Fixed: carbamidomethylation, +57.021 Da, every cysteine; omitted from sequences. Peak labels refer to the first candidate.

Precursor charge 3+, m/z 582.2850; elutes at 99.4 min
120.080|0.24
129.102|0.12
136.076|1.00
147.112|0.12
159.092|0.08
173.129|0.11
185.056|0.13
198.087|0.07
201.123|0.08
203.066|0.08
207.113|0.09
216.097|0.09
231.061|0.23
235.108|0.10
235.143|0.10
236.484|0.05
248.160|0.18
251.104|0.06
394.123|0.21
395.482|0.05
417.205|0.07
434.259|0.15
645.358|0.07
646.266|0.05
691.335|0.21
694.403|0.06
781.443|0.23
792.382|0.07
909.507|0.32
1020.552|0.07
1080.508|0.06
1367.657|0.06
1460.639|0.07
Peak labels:
147.11 → y1
248.16 → y2
434.26 → y4
781.44 → y7
909.51 → y9
231.06 → b2
394.12 → b3
129.10 → y1-H2O
203.07 → a2
173.13 → int(SL-CO)
198.09 → int(NT-H2O)
201.12 → int(SL)
207.11 → int(FS-CO)
216.10 → int(NT)
235.11 → int(FS)
120.08 → F immonium
136.08 → Y immonium
Peptide call: DDYVNTQGASLFSVTK
Confidence: 99%
Modifications: none
Elemental formula: C76H117N19O28
Calculated monoisotopic mass: 1743.8315 Da
Precursor mass error: +0.9 ppm
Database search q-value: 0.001
Protein: Plasminogen (PLG, P00747)
Protein positions: 23-38
Observed mass: 1743.833 Da
Termini: one end was not made by the enzyme

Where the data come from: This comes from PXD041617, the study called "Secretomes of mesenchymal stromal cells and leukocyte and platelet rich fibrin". Sample: Homo sapiens. Sample conditions: material: L-PRF conditioned medium; extract: conditioned medium, 3 kDa ultrafiltration. Protease for the digest: trypsin. For these measurements the instrument was LTQ Orbitrap Elite and fragmentation was done by HCD.